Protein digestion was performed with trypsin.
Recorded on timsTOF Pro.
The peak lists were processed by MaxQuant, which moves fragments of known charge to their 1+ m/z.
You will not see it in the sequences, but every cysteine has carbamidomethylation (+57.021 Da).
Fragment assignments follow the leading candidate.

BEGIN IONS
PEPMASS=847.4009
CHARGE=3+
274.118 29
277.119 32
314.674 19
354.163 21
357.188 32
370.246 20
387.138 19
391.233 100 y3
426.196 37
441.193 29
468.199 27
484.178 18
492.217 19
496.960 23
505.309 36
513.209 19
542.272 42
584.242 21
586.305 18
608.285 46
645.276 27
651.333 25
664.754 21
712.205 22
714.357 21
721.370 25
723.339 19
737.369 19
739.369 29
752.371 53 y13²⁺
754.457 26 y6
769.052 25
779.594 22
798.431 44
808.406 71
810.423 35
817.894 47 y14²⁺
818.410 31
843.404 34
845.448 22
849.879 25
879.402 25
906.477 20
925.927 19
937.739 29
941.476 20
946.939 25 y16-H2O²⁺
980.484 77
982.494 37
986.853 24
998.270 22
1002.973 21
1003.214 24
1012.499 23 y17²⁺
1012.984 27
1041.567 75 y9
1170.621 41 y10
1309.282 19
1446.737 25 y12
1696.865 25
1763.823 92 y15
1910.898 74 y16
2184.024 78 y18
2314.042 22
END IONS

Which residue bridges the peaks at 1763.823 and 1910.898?
Taking the difference yields 147.075, in agreement with phenylalanine (F), residue mass 147.068.

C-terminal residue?
K, that is, lysine.

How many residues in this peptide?
22 amino acid residues.

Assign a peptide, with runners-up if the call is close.
GAVECLFEMGFEEGETHLIFPK [99%]

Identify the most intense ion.
Peak m/z 391.233 -> y3: the last 3 residues (FPK), charge 1+.

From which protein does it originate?
Peptide-N(4)-(N-acetyl-beta-glucosaminyl)asparagine amidase (Ngly1, Q9JI78), residues 70 to 91.